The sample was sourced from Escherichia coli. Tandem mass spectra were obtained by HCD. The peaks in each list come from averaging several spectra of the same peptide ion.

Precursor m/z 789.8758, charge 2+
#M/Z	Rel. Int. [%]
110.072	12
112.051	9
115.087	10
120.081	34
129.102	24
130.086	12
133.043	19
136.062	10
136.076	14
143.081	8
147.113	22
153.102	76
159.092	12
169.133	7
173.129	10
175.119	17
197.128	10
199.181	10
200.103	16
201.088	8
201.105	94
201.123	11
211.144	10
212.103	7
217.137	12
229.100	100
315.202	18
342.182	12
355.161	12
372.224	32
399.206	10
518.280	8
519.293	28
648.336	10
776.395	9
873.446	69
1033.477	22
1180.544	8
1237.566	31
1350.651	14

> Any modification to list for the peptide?
Yes, it carries carbamidomethylation on C6.

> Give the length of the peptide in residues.
Residues: 15.

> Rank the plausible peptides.
PMIGFC[+57.0215]PGAEFGPAK (almost certain)

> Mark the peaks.
immonium F: 120.08
y1-H2O: 129.10
y1-NH3: 130.09
immonium C(cam): 133.04
y1: 147.11
internal-AE: 201.09
a2: 201.11
y2-NH3: 201.12
b2: 229.10
y3: 315.20
b3: 342.18
internal-PGAE: 355.16
y4: 372.22
b4: 399.21
y5: 519.29
y6: 648.34
y8: 776.40
y9: 873.45
y10: 1033.48
y11: 1180.54
y12: 1237.57
y13: 1350.65